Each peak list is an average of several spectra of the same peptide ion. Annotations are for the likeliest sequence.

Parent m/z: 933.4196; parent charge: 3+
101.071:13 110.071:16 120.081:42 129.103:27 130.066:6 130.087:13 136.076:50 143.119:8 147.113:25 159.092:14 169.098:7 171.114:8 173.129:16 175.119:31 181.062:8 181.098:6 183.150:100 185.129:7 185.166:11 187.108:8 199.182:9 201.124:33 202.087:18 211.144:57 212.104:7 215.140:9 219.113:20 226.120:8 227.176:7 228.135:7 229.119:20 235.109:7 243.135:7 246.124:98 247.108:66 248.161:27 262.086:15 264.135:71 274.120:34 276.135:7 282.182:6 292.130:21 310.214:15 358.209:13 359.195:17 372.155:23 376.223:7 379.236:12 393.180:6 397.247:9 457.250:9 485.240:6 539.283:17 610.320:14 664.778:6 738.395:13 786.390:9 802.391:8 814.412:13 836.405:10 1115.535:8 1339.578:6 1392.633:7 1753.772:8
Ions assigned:
101.07: a1
120.08: imm F
129.10: y1-H2O
130.09: y1-NH3
136.08: imm Y
147.11: y1
159.09: imm W
248.16: y2
264.14: a2
274.12: b2-H2O
276.14: int(GFA)
292.13: b2
310.21: int(PIV)
358.21: y3-H2O
359.20: y3-NH3
372.16: b3-NH3
376.22: y3
393.18: int(YQT)
397.25: int(PIVS)
485.24: b4-NH3
539.28: y4
610.32: y5
814.41: y7
Matches:
  QYPIVSIEDGLDESDWDGFAYQTK + a sodium ion in place of a proton (+21.982 Da) (site open) [90%]

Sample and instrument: Taxon: Escherichia coli. MS/MS fragmentation: HCD.